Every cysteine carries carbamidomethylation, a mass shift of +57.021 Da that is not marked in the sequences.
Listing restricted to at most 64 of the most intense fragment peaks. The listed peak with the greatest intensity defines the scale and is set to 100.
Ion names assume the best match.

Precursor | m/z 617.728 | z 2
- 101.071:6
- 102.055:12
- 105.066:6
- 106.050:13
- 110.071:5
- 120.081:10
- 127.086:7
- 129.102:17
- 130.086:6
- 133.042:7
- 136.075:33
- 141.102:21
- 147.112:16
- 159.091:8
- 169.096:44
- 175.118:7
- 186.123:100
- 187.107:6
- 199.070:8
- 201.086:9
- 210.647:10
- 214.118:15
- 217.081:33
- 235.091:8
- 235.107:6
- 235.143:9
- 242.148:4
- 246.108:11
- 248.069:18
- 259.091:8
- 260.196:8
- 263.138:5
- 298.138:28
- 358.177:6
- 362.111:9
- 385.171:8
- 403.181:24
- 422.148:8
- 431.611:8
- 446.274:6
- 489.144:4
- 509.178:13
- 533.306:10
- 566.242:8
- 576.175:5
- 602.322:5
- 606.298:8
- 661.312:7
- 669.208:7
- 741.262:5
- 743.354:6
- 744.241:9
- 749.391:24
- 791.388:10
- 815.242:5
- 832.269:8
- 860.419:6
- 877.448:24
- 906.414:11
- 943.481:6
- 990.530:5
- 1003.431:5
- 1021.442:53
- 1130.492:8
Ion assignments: y1 = 106.050; y2 = 235.091; y4 = 403.181; y5 = 566.242; b2 = 248.069; b3 = 362.111; b4 = 509.178; b5 = 669.208; b6 = 832.269; y2-H2O = 217.081; y4-H2O = 385.171; b6-NH3 = 815.242; internal PAE = 298.138; internal CNF = 422.148; immonium E = 102.055; immonium F = 120.081; immonium C(cam) = 133.042; immonium Y = 136.075
Proposed sequence: SCNFCYPAES, 0.99
Theoretical neutral mass: 1233.4431 Da
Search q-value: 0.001
Source protein: Uncharacterized protein LOC116308546 (LOC116308546, A0A6P8JEN2)
Precursor neutral mass: 1233.441 Da
Peptide ends: one end was not made by the enzyme
Order not fixed by the main ion series: S1-C2, P7-A8

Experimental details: The sample derives from Actinia fragacea. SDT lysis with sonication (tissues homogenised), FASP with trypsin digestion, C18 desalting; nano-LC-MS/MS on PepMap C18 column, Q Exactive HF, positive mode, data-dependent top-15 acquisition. The protein sample was treated with trypsin for digestion. The data come from Q Exactive HF.